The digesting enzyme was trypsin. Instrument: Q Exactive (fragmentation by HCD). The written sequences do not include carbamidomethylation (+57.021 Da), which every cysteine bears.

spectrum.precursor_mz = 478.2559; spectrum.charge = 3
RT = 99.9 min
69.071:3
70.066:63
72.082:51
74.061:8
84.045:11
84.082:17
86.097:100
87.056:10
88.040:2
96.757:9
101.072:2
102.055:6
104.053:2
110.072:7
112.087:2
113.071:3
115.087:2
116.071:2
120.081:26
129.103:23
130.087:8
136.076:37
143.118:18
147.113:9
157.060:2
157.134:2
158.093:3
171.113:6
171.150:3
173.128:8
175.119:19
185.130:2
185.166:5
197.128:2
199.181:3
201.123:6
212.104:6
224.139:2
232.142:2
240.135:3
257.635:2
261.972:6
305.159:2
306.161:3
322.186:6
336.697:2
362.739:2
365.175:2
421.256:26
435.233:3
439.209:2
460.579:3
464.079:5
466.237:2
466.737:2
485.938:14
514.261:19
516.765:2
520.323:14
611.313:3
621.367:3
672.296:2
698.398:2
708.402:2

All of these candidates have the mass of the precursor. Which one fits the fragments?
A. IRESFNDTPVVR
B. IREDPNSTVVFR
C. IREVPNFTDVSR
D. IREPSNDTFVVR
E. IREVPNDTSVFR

Answer: B

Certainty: 99%
Annotation: 175.119 [y1], 322.186 [y2], 421.256 [y3], 520.323 [y4], 621.367 [y5], 708.402 [y6], 514.261 [b4], 257.635 [b4^2], 611.313 [b5], 306.161 [b5^2], 158.093 [y1-17], 305.159 [y2-17], 173.128 [internal TV-28], 201.123 [internal TV], 212.104 [internal PN], 70.066 [imm. P], 72.082 [imm. V], 74.061 [imm. T], 84.045 [imm. E-18], 86.097 [imm. L/I], 87.056 [imm. N], 88.040 [imm. D], 102.055 [imm. E], 112.087 [imm. R-17], 120.081 [imm. F]